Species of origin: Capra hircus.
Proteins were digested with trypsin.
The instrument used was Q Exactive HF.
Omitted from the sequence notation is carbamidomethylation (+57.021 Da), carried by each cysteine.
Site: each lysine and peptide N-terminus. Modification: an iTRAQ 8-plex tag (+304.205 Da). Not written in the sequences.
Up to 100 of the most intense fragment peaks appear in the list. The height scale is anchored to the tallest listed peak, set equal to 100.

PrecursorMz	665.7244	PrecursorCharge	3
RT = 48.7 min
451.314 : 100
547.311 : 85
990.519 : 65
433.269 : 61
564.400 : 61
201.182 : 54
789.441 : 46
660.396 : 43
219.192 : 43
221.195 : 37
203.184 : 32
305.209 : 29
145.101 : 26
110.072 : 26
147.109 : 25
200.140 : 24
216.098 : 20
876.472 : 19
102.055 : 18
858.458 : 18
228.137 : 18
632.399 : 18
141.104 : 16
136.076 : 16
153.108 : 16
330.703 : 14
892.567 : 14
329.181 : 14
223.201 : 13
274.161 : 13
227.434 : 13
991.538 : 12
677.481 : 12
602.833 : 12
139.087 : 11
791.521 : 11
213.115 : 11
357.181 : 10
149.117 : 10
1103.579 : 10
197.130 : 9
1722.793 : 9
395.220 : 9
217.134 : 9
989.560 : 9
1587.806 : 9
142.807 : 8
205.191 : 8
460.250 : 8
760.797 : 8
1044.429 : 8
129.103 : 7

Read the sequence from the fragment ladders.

Precursor: m/z 665.7244; charge: 3+; neutral mass: 1994.151 Da.

The y ladder begins at 19.018 (water plus a proton) and is read from the C-terminus:
y1 451.314: +432.296 = K(+304.21)
y2 564.400: +113.086 = L/I
y3 677.481: +113.081 = L/I
y4 791.521: +114.040 = N
y5 892.567: +101.046 = T
Gap between the last y ion and the whole peptide (MH+): 1102.59 = an unassigned stretch

From a start of one proton (1.007), the b ions read from the N-terminal end:
b1 433.269: +432.262 = Q with the terminal +304.21
b2 547.311: +114.042 = N
b3 660.396: +113.085 = L/I
b4 789.441: +129.045 = E
b5 876.472: +87.031 = S
b6 990.519: +114.047 = N

Across the two ladders, b 990.519 to the complement of y 892.567: 113.08 = L/I

Match = QNLESNLTNLIK, mass (calc.) = 1994.162 Da. Note that the steps do not separate L from I.

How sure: 99%
Annotation: 451.314 (y1+), 547.311 (b2+), 990.519 (b6+), 433.269 (b1+), 564.400 (y2+), 789.441 (b4+), 660.396 (b3+), 305.209 (tag ion), 216.098 (int TN), 876.472 (b5+), 102.055 (immonium E), 858.458 (b5-H2O+), 632.399 (a3+), 892.567 (y5+), 329.181 (int NLT), 677.481 (y3+), 791.521 (y4+), 1103.579 (b7+)